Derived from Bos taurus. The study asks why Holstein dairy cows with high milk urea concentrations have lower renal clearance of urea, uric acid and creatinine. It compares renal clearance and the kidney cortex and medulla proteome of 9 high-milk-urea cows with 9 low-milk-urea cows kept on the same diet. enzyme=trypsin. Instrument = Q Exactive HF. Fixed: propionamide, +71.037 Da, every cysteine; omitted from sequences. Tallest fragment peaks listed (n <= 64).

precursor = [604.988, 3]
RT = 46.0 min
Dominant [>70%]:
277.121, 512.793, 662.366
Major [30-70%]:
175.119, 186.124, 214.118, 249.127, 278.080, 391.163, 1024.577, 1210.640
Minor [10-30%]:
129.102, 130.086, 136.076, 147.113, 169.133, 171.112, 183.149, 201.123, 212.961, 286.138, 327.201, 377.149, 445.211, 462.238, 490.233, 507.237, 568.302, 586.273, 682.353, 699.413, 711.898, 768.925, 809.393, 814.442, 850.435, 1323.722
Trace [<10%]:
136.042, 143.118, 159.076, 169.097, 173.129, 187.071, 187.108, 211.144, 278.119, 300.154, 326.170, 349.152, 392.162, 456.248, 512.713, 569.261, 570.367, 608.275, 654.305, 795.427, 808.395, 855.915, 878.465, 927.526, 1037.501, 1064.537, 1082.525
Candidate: IM[+31.9898]NVIGEPIDERGPIK
How sure: 90%
Modifications: dioxidation on M2
Theoretical neutral mass: 1811.9451 Da
Backbone bonds with an ion: 11 of 15
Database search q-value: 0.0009
Organism: Bos taurus
Order taken from the database: G6-E7, R12-I15
Fragment ions: {"147.113": "y_1", "570.367": "y_5", "699.413": "y_6", "814.442": "y_7", "927.526": "y_8", "1024.577": "y_9", "512.793": "y_9^2+", "1210.640": "y_11", "1323.722": "y_12", "662.366": "y_12^2+", "711.898": "y_13^2+", "768.925": "y_14^2+", "850.435": "y_15^2+", "277.121": "b_2", "391.163": "b_3", "490.233": "b_4", "129.102": "y_1-18", "130.086": "y_1-17", "568.302": "y_10-18^2+", "249.127": "a_2", "462.238": "a_4", "143.118": "internal IG-28", "159.076": "internal GE-28", "171.112": "internal IG", "183.149": "internal PI-28", "186.124": "internal NV-28", "187.071": "internal GE", "211.144": "internal PI", "214.118": "internal NV", "278.080": "internal M[+31.9898]N", "300.154": "internal IGE", "326.170": "internal PID", "327.201": "internal NVI", "377.149": "internal M[+31.9898]NV"}